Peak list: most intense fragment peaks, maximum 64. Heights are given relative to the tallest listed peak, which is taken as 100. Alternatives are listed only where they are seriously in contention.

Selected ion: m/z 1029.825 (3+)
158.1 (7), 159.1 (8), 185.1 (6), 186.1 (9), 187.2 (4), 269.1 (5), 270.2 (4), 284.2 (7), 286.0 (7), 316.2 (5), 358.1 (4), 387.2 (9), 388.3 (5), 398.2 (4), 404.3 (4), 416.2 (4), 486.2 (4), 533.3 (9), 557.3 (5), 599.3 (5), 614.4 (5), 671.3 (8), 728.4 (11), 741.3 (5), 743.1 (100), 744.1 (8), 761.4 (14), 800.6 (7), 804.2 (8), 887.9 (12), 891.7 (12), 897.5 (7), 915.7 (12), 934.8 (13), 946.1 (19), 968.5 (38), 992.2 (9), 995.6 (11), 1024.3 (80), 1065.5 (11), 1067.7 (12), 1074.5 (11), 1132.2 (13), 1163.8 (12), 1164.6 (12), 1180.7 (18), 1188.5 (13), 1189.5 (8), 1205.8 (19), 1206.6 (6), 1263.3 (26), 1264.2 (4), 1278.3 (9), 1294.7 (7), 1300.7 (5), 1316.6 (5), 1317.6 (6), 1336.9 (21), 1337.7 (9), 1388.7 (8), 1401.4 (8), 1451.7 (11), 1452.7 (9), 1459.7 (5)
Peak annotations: 404.3 [y4]; 533.3 [y5]; 761.4 [y7]; 743.1 [y13^2]; 800.6 [y14^2]; 946.1 [y16^2]; 1067.7 [y18^2]; 1132.2 [y19^2]; 1205.8 [y20^2]; 804.2 [y20^3]; 1263.3 [y21^2]; 1336.9 [y22^2]; 891.7 [y22^3]; 1401.4 [y23^2]; 934.8 [y23^3]; 1451.7 [y24^2]; 968.5 [y24^3]; 992.2 [y25^3]; 186.1 [b2]; 416.2 [b4]; 1163.8 [b19^2]; 1278.3 [b21^2]; 387.2 [y4-17]; 269.1 [b3-18]; 398.2 [b4-18]; 1065.5 [b9-17]
Possible peptides:
* NATEFDFEKDKYDIRIPEDLDETAGR (prob. 0.99)
Calculated mass: 3086.4469 Da | Explained intensity: 54% | Bond coverage: 14 of 25 | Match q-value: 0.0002 | Protein match: MORC family CW-type zinc finger protein 3 (Morc3, F7BJB9) | Organism: Mus musculus | Observed mass: 3086.453 Da

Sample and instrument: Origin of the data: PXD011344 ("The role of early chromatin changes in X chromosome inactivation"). Species of origin: Mus musculus. Digestion was done with trypsin. The measurements used Orbitrap Fusion as the mass spectrometer and HCD for fragmentation. Fragments were measured at unit resolution, so match them within 0.5 m/z.